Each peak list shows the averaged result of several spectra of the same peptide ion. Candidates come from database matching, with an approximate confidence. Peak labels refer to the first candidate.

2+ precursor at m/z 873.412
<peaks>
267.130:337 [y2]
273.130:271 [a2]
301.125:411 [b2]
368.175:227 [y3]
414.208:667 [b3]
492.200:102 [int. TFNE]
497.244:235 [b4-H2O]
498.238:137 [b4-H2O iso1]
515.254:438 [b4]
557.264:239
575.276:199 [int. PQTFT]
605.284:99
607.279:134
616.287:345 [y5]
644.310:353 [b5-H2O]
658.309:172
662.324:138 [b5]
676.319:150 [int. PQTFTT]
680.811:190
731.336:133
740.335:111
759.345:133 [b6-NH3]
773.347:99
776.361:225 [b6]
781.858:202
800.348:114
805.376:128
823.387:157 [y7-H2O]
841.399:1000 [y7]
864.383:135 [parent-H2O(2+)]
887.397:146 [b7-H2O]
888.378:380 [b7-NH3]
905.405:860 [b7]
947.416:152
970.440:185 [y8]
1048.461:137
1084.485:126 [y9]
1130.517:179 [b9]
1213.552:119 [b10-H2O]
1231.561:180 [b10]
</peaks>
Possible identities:
#1 NWLTFNEPQTFTTF	0.99
Calculated monoisotopic mass: 1744.8097 Da
Bonds covered: 10 of 13
Order not fixed by the main ion series: N1-W2, P8-Q9, T13-F14

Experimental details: The biological source of the sample is Zea mays. Frag. method: CID.